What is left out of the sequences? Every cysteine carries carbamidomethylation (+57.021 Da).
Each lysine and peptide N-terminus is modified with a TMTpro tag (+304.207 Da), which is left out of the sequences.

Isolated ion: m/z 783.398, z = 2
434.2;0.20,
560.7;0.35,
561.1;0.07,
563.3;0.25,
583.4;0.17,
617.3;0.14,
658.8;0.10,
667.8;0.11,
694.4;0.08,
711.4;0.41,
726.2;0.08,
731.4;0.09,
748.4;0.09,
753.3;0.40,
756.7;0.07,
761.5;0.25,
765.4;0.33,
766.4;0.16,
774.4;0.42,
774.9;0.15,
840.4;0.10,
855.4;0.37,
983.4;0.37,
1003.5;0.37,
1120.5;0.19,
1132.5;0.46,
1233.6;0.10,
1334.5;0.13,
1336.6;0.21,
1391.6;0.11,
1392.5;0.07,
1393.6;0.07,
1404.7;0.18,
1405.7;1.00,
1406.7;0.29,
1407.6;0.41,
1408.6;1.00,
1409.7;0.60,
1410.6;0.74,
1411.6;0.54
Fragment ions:
- 583.4: y5
- 711.4: y6
- 840.4: y7
- 1003.5: y8
- 1132.5: y9
- 434.2: b1
- 563.3: b2
- 855.4: b4
- 983.4: b5
- 1120.5: b6
- 560.7: b6^2
- 1233.6: b7
- 617.3: b7^2
- 1334.5: b8
- 667.8: b8^2
- 1391.6: b9
- 694.4: y6-NH3
- 774.4: prec-H2O^2
- 1392.5: b9 M+1
Putative IDs:
  EEYEQHITGR | 99%
PTMs: only the fixed ones | Calculated mass: 1564.7806 Da | Explained intensity: 39% | Backbone bonds with an ion: 9 of 9 | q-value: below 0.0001 | Observed mass: 1564.781 Da | Stretches of unproven order: none

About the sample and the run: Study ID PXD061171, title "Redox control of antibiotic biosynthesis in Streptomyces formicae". Organism(s): Streptomyces formicae. Conditions of this sample: material: whole-cell biomass; medium: SFM agar; time: 5 days growth. Cleavage enzyme: trypsin. Instrument = Orbitrap Eclipse; fragmentation = CID. Fragment m/z values are accurate only to about 0.5.